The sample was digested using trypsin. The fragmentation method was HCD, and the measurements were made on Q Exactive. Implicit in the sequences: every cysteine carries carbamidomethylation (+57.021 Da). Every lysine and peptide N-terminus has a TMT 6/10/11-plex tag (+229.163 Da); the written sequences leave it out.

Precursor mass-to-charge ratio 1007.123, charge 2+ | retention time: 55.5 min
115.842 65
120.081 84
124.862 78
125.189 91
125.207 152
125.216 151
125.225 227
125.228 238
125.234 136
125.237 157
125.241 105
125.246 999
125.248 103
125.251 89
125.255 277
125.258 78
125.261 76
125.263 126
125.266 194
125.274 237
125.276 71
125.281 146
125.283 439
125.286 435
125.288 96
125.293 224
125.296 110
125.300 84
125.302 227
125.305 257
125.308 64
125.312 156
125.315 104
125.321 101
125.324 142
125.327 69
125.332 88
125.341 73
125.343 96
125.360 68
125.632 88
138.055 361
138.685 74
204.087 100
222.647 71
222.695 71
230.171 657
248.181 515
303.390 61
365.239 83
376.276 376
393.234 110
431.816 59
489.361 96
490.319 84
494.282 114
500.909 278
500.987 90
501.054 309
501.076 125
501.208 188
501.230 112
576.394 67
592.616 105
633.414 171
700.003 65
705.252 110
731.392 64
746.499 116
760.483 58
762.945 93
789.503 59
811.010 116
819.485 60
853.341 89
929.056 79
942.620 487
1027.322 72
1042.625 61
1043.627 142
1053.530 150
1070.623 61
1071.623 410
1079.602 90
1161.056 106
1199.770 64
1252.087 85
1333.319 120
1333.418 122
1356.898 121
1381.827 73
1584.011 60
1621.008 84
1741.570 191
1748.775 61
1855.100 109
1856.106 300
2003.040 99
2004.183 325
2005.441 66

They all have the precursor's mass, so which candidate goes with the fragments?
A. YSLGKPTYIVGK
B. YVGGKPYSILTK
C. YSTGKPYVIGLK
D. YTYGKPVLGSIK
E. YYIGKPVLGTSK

YTYGKPVLGSIK, listed as D. Matched b and y ion counts: 5 for A, 5 for B, 7 for C, 15 for D and 5 for E.

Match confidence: confident, 99%
Annotation:
* 230.171 = whole tag
* 365.239 = a(1)
* 376.276 = y(1)
* 393.234 = b(1)
* 489.361 = y(2)
* 494.282 = b(2)
* 576.394 = y(3)
* 633.414 = y(4)
* 746.499 = y(5)
* 760.483 = y(10)^2+
* 762.945 = b(10)^2+
* 811.010 = y(11)^2+
* 819.485 = b(11)^2+
* 942.620 = y(7)
* 1043.627 = a(5)
* 1071.623 = b(5)
* 1356.898 = y(9)
* 1621.008 = y(11)